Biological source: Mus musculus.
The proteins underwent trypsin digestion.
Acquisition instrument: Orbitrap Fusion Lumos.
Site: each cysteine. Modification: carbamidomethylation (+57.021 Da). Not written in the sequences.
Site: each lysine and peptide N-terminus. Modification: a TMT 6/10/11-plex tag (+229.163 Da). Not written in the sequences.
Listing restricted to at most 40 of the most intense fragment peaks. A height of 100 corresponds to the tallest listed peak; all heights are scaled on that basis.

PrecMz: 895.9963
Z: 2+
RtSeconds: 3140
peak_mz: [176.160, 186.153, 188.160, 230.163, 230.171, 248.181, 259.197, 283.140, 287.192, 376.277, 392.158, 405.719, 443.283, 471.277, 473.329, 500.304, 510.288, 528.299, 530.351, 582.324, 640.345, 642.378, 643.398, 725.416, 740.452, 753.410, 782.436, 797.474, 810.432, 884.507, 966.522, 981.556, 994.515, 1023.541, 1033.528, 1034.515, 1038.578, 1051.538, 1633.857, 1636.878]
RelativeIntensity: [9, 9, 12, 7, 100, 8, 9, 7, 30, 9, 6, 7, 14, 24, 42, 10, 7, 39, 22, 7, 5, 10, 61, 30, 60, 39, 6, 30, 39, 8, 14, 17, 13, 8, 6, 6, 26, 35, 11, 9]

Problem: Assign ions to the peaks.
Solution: intact tag 230.17, y4 643.40, y5 740.45, y2 473.33, b4 528.30, b7 810.43, b6 753.41, b10 1051.54, b1 287.19, a6 725.42, y6 797.47, y9 1038.58, b3 471.28, y3 530.35, y8 981.56, a3 443.28, a9 966.52, b9 994.52, a4 500.30, a1 259.20, y1 376.28, a10 1023.54, y7 884.51, int(GPQ) 283.14, b4-H2O 510.29, b10-H2O 1033.53, a7 782.44, b10-NH3 1034.52

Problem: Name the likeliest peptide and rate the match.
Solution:
- GPSGPQGPSGPP[Oxidation]GPK | 0.90

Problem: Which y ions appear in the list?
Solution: y1, y2, y3, y4, y5, y6, y7, y8 and y9.

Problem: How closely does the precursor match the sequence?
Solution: From the calculated m/z, 895.9937, an error of +2.9 ppm follows.

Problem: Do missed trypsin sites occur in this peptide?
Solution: No missed cleavages.

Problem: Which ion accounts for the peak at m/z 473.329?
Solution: The ion y2 accounts for m/z 473.329: the last 2 residues (PK), charge 1+.